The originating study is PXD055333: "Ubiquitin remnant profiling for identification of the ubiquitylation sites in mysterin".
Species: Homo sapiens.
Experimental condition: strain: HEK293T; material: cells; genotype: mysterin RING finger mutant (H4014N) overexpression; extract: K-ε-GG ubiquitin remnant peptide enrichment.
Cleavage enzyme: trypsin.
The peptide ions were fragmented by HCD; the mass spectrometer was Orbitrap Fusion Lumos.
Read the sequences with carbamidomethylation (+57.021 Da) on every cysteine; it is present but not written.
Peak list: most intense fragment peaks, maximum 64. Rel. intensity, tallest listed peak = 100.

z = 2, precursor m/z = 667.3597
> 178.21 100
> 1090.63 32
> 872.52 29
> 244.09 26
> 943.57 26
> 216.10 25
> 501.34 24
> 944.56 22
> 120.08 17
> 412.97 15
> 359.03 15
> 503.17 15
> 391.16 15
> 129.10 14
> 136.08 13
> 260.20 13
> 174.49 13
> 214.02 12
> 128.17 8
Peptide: NEFAEK[GG]AGIIK, firm, 99%
Modifications: a diglycine remnant of ubiquitin on K6
Formula: C59H96N16O19
Backbone bonds with an ion: 5 of 10
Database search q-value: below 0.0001
Neutral mass: 1332.705 Da
Order taken from the database: N1-E2, E5-K6, A7-I9, I10-K11
Annotated peaks:
1090.63 → y9+
872.52 → y7+
244.09 → b2+
943.57 → y8+
216.10 → a2+
501.34 → y5+
120.08 → F immonium
391.16 → b3+
129.10 → y1-H2O+
260.20 → y2+